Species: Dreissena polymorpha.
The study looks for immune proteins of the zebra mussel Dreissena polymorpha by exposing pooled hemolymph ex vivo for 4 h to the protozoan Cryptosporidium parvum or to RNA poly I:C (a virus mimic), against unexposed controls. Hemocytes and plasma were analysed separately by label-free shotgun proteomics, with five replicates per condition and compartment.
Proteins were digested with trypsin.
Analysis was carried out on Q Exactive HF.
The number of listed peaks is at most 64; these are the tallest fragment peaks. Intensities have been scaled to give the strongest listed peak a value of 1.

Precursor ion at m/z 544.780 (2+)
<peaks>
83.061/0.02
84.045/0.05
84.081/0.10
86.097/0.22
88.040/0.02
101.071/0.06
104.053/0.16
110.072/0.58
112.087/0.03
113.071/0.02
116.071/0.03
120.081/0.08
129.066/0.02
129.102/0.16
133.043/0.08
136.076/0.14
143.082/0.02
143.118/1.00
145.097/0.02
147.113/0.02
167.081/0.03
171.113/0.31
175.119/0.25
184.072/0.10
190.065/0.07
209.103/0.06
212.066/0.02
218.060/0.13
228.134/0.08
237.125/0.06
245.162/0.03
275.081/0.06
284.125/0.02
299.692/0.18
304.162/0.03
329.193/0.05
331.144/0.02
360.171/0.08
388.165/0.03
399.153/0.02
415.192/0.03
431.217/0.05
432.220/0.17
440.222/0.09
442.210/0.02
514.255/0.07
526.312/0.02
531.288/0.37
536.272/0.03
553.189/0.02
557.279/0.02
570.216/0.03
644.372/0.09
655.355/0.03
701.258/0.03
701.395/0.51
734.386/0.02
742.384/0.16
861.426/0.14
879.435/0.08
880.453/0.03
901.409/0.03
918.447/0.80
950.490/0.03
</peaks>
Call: AVGC[Carbamidomethyl]GIVQER
Estimated confidence: 0.99
Explained intensity: 64%
Cleavages seen: 8 of 9
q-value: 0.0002
Protein match: Uncharacterized protein (DPMN_160274, A0A9D4IRH2)
Location: 11-20
Taxon: Dreissena polymorpha
Ion assignments: immonium E-H2O = 84.045, immonium L/I = 86.097, immonium Q = 101.071, immonium R-NH3 = 112.087, immonium C(cam) = 133.043, a2 = 143.118, b2 = 171.113, y1 = 175.119, int(GC[Carbamidomethyl]-CO) = 190.065, int(GC[Carbamidomethyl]) = 218.060, b3 = 228.134, int(GC[Carbamidomethyl]G) = 275.081, y2 = 304.162, int(C[Carbamidomethyl]GI) = 331.144, a4 = 360.171, b4 = 388.165, y3-NH3 = 415.192, y7++ = 431.217, y3 = 432.220, y4 = 531.288, parent-NH3++ = 536.272, y5 = 644.372, y6 = 701.395, y7 = 861.426, y8 = 918.447